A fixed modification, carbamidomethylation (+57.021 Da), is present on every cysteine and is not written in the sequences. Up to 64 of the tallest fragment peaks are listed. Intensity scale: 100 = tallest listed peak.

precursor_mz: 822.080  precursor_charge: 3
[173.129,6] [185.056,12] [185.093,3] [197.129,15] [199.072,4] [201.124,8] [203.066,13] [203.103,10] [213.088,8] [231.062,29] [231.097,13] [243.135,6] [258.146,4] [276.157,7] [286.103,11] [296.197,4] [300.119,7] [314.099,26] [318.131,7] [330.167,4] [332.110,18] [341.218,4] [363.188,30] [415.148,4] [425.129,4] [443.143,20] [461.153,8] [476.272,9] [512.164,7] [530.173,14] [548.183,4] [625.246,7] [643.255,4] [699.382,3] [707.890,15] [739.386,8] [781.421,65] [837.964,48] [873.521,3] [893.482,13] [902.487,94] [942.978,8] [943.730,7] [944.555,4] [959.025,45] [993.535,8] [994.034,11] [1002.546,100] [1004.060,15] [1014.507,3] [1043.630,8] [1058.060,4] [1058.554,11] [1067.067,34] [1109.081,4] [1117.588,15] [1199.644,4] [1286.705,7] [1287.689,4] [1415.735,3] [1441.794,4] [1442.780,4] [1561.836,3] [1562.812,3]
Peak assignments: 1002.546 y17++; 902.487 y15++; 781.421 y13++; 837.964 y14++; 959.025 y16++; 1067.067 y18++; 363.188 y3; 231.062 b2; 314.099 b3-H2O; 443.143 b4-H2O; 332.110 b3; 1117.588 y19++; 707.890 y12++; 530.173 b5-H2O; 231.097 int(TE); 893.482 y15-H2O++; 203.066 a2; 994.034 y17-NH3++; 1058.554 y18-NH3++; 203.103 int(TE-CO); 476.272 y4; 993.535 y17-H2O++; 201.124 int(SL); 213.088 int(TE-H2O); 1043.630 y9; 461.153 b4; 276.157 y2; 1286.705 y11; 318.131 int(TES); 300.119 int(TES-H2O); 243.135 int(LE); 173.129 int(SL-CO); 548.183 b5; 258.146 y2-H2O; 1109.081 y19-NH3++; 944.555 y8; 330.167 int(ESL); 643.255 b6-H2O; 1058.060 y18-H2O++; 1561.836 y13; 873.521 y7
Peptide call: DDTESLEIFQNEVARQLISEK
Conf.: almost certain, 99%
Elemental formula: C105H170N28O40
Bonds covered: 15 of 20
Source protein: Endoplasmic reticulum resident protein 44 (Erp44, Q9D1Q6)
Measured neutral mass: 2463.218 Da

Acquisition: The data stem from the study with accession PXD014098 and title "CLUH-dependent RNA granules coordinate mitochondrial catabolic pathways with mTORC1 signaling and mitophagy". The sample is from Mus musculus. Recorded for this sample: material: primary hepatocytes; genotype: liver-specific Cluh knockout. Digestion was done with trypsin. Instrument and fragmentation method: Q Exactive, HCD.